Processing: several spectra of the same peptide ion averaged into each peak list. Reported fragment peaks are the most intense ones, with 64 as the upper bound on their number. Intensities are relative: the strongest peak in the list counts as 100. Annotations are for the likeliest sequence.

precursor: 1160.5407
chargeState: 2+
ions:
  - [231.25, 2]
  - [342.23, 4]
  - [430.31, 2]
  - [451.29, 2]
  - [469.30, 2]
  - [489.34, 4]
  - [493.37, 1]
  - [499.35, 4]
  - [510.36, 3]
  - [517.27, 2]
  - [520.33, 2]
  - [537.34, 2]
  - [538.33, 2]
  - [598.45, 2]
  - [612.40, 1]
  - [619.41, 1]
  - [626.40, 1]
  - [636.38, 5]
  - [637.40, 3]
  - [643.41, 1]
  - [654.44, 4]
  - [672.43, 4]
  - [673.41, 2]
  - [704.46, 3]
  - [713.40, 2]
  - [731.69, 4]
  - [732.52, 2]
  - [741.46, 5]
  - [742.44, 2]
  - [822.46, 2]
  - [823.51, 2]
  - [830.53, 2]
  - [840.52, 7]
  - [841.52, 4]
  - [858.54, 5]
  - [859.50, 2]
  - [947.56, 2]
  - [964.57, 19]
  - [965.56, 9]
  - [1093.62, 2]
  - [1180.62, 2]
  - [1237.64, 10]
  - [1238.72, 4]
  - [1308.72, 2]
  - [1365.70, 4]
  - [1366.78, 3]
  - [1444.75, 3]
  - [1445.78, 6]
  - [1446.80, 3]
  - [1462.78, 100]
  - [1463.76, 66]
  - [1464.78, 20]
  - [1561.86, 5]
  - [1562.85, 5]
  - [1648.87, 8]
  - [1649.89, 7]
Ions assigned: b4 (342.23), b6-17 (469.30), y4 (489.34), b7-18 (654.44), b7 (672.43), b7 13C (673.41), y6 (704.46), b8-18 (741.46), b9-18 (840.52), b9 (858.54), b9 13C (859.50), y8-17 (947.56), y8 (964.57), y8 13C (965.56), y9 (1093.62), y10 (1180.62), y11 (1237.64), y11 13C (1238.72), y12 (1308.72), y13 (1365.70), y13 13C (1366.78), y14-18 (1444.75), y14-17 (1445.78), y14-17 13C (1446.80), y14 (1462.78), y14 13C (1463.76), y15 (1561.86), y15 13C (1562.85), y16 (1648.87), y16 13C (1649.89)
Putative IDs:
  VGGQSGWSVPGAGSEPYNTWAGR [confident, 99%]
Modified residues: none
Chemical formula: C102H146N30O33

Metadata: The sample was obtained from Zea mays. Fragmentation: HCD. Fragment tolerance: 0.5 m/z.